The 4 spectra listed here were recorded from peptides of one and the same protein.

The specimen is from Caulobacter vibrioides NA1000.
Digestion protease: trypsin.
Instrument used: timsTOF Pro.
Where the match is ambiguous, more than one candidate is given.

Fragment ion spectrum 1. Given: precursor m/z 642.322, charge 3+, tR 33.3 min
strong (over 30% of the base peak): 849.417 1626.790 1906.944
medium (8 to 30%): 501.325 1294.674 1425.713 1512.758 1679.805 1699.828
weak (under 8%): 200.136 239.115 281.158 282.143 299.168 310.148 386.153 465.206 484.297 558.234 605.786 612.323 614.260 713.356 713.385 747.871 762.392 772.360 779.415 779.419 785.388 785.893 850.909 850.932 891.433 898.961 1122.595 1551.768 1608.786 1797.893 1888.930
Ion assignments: a2 at 200.136 | b3-H2O at 281.158 | b3-NH3 at 282.143 | b3 at 299.168 | y4-NH3 at 484.297 | y4 at 501.325 | y10++ at 612.323 | b7-NH3 at 614.260 | y12++ at 713.356 | y13-H2O++ at 747.871 | y6-NH3 at 762.392 | y6 at 779.415 | y14++ at 785.388 | y14++ M+1 at 785.893 | y16++ at 849.417 | y7-NH3 at 891.433 | y9 at 1122.595 | y11 at 1294.674 | y12 at 1425.713 | y13 at 1512.758 | y14-H2O at 1551.768 | y15-H2O at 1608.786 | y15 at 1626.790 | y16-H2O at 1679.805
Call: QVAGGSMATTLEYDGLRR
Confidence in the match: secure, 99%

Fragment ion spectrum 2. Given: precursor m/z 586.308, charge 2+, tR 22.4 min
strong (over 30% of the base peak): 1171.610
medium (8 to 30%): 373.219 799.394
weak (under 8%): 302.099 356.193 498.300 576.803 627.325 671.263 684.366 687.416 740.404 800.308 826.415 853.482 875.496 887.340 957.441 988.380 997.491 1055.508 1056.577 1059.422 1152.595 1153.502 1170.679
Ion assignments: b3 at 302.099 | y3-NH3 at 356.193 | y3 at 373.219 | int ILRD at 498.300 | y5-NH3 at 627.325 | b6 at 684.366 | y6-NH3 at 740.404 | b7 at 799.394 | y7-NH3 at 853.482 | b9 at 997.491 | y9 at 1056.577 | precursor at 1171.610
Call: DGEILRDPTR
Confidence in the match: secure, 99%

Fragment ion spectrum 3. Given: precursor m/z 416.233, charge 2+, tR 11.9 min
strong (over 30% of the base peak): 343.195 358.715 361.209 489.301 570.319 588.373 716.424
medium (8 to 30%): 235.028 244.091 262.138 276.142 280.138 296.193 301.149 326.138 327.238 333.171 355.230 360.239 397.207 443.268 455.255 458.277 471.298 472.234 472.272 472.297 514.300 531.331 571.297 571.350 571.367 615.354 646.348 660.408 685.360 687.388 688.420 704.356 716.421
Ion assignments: b3 at 244.091 | y2 at 262.138 | int VKV at 327.238 | y3-H2O at 343.195 | y7++ at 358.715 | y3 at 361.209 | y4-H2O at 471.298 | y4-NH3 at 472.272 | y4 at 489.301 | b6 at 570.319 | y5-NH3 at 571.350 | y5 at 588.373 | b7 at 685.360 | y7 at 716.424
Call: DGAVKVDK
Confidence in the match: secure, 99%

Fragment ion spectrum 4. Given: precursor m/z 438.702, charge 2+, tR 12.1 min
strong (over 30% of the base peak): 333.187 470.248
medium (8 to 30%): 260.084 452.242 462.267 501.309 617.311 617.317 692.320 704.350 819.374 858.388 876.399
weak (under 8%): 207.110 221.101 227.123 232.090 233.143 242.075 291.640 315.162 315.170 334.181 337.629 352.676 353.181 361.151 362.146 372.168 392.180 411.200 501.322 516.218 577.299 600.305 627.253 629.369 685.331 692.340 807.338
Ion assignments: a3 at 232.090 | b3-H2O at 242.075 | b3 at 260.084 | y3 at 333.187 | y6++ at 352.676 | int SFH at 372.168 | y4-H2O at 452.242 | y4 at 470.248 | y5 at 617.317 | b6-H2O at 627.253 | y6 at 704.350 | y7 at 819.374 | precursor at 876.399
Call: GDSFHTGR
Confidence in the match: secure, 99%

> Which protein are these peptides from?
Membrane-bound aldehyde dehydrogenase, large subunit (CCNA_02352, A0A0H3CA84).

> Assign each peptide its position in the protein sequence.
DGEILRDPTR (2-11), QVAGGSMATTLEYDGLRR (102-119), GDSFHTGR (553-560), DGAVKVDK (606-613).

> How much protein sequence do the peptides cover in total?
Sequence coverage: 44/724 residues, 6%.